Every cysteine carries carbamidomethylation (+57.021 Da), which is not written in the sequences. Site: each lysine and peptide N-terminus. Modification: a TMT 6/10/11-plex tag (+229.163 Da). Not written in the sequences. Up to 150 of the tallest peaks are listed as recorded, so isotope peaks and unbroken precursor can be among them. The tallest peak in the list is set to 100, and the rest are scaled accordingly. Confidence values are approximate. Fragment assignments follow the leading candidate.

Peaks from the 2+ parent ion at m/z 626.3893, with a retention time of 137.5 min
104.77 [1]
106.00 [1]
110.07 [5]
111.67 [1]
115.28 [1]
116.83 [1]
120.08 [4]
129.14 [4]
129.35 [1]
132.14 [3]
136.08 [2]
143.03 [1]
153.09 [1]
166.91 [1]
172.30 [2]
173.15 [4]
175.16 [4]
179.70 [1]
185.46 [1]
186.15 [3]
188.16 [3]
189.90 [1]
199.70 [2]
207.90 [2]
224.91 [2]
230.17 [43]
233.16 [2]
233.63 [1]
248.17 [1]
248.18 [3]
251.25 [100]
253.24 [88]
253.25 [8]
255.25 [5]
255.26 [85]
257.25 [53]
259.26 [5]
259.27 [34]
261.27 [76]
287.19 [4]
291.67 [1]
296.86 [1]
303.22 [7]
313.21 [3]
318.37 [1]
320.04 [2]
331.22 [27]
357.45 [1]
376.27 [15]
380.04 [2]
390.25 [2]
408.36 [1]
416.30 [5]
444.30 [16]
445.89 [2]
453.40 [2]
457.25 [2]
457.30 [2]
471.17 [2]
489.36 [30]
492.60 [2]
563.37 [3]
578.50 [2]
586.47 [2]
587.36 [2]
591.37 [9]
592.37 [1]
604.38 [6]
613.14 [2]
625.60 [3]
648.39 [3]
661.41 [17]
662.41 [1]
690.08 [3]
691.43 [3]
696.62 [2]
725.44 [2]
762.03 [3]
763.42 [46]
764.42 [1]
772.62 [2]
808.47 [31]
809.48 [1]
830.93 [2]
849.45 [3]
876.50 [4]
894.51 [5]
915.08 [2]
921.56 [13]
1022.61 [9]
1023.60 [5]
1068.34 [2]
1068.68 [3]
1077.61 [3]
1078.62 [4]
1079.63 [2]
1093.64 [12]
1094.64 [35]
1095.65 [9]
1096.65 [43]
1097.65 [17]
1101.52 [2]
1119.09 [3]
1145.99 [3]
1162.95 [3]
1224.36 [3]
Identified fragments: 120.08 immonium F, 129.14 tag reporter, 230.17 cleaved tag, 303.22 a1, 331.22 b1, 376.27 y1, 416.30 a2, 444.30 b2, 489.36 y2, 563.37 a3, 587.36 y3-NH3, 591.37 b3, 592.37 b3 isotope, 604.38 y3, 648.39 b4, 661.41 y4, 662.41 y4 isotope, 763.42 b5, 764.42 b5 isotope, 808.47 y5, 809.48 y5 isotope, 876.50 b6, 921.56 y6
Top hit: TIFGDLK
Match confidence: almost certain, 99%
Modified residues: only the fixed ones; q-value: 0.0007; Protein match: EGF-like domain-containing protein (MGAL_10B065534, A0A8B6FFI7); Organism: Mytilus galloprovincialis; Observed mass: 1250.764 Da

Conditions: The specimen is from Mytilus galloprovincialis. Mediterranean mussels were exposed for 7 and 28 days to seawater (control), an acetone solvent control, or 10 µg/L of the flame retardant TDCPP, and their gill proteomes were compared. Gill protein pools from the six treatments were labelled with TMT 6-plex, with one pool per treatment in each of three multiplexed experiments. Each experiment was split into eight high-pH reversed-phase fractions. Sample details: run type: fraction series; material: gills; mixed conditions: control, solvent control (acetone) and TDCPP 10 µg/L at 7 and 28 days; extract: high pH reversed-phase peptide fraction; fraction: fraction 7. Proteolysis: trypsin. The instrument in this experiment was LTQ Orbitrap Elite.